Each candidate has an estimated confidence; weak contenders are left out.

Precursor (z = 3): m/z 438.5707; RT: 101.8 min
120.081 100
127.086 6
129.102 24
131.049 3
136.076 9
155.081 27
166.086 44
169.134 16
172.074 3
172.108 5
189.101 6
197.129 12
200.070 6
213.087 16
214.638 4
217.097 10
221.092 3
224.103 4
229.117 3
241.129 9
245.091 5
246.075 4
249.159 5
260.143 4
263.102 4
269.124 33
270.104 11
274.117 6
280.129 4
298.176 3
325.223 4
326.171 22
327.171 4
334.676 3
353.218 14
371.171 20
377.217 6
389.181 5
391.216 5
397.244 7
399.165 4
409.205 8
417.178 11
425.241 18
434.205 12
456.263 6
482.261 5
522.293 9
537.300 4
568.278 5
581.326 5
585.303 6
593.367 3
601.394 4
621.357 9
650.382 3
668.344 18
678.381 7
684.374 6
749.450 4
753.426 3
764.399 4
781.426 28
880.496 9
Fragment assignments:
| m/z | ion |
|---|---|
| 166.086 | y1 |
| 280.129 | y2 |
| 434.205 | y4 |
| 260.143 | b2 |
| 456.263 | b4 |
| 668.344 | b6 |
| 334.676 | b6 2+ |
| 781.426 | b7 |
| 391.216 | b7 2+ |
| 880.496 | b8 |
| 263.102 | y2-NH3 |
| 417.178 | y4-NH3 |
| 764.399 | b7-NH3 |
| 269.124 | int(PGN) |
| 325.223 | int(KPV) |
| 326.171 | int(PDL) |
| 409.205 | int(PVPD) |
| 425.241 | int(VPDL) |
| 522.293 | int(PVPDL) |
| 621.357 | int(PVPDLV) |
| 120.081 | immonium F |
Assignment: MKPVPDLVPGNF 0.99
Modifications: none
Formula: C61H96N14O16S
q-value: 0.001
Source protein: Fibrinogen alpha chain (FGA, P02671)
Protein positions: 226-237
Order not shown by the fragments: M1-K2, P3-V4, P5-D6, P9-G10

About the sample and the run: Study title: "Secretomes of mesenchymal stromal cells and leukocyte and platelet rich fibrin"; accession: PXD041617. The biological source of the sample is Homo sapiens. The sample: material: L-PRF conditioned medium; extract: conditioned medium, 3 kDa ultrafiltration. Enzyme used for proteolysis: trypsin. Tandem mass spectra were obtained on LTQ Orbitrap Elite by means of HCD fragmentation.